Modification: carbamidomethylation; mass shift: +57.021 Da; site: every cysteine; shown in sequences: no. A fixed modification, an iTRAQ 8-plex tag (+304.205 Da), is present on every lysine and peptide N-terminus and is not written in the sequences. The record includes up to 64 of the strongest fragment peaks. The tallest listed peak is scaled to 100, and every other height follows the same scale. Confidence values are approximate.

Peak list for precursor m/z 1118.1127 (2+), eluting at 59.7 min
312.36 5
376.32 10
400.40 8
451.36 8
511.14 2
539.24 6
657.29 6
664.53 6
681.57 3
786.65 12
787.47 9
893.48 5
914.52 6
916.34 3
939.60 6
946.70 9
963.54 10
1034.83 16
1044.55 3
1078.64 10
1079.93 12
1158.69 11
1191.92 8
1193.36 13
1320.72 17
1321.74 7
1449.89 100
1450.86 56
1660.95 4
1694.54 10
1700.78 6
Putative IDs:
* AQALVQYLEEPLTQVAAS	very likely, 90%
Precursor error: +0.3 ppm
Share of listed intensity explained: 57%
Bonds covered: 5 of 17
Source protein: Late endosomal/lysosomal adaptor, MAPK and MTOR activator 2 (Lamtor2, A0A1B0GWT7)
Location: 236-253
Measured neutral mass: 2234.211 Da
Residues the ladder does not order: Q2-A3, L4-Y7, P11-S18
Peak labels: {"y8": 786.65, "y10": 1044.55, "y15": 1660.95, "b1": 376.32, "b7": 1078.64, "b8": 1191.92, "b10": 1449.89, "y12 or b9": 1320.72, "b10 M+1": 1450.86}

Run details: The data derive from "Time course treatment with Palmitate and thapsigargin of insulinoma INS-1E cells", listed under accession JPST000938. The sample under study is from Rattus rattus. The sample: material: INS-1E insulinoma cells; strain: INS-1E. Peptides were produced with trypsin as the protease. Spectra from LTQ Orbitrap Velos, fragmentation method CID. Fragment masses are of low resolution, good to about 0.5 m/z.